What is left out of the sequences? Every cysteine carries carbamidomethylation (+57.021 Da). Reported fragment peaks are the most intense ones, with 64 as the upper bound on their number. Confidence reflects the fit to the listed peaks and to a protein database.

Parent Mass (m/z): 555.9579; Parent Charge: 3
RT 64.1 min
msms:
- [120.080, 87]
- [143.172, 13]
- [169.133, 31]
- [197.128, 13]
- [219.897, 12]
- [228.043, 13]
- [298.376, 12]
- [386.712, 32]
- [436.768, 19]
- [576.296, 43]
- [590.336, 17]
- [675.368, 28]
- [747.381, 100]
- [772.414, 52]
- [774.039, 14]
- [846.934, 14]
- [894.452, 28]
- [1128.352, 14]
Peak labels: 120.080 is Imm-F, 169.133 is int PV-CO, 197.128 is int PV, 386.712 is y8++, 576.296 is y6+, 675.368 is y7+, 747.381 is b7+, 772.414 is y8+, 894.452 is b8+
Possible sequences: {"VARGSFEFPVGDAVSK": "90%"}
PTMs: none
Molecular formula: C75H116N20O23
Precursor mass error: -0.2 ppm
Matched intensity: 77%
Backbone bonds with an ion: 4 of 15
Measured neutral mass: 1664.852 Da

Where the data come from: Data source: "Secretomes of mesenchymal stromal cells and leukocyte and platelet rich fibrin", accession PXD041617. Species: Homo sapiens. Recorded for this sample: material: L-PRF conditioned medium; extract: conditioned medium, 3 kDa ultrafiltration. Proteins were digested with trypsin. Mass spectrometer: LTQ Orbitrap Elite. Fragmentation method: HCD.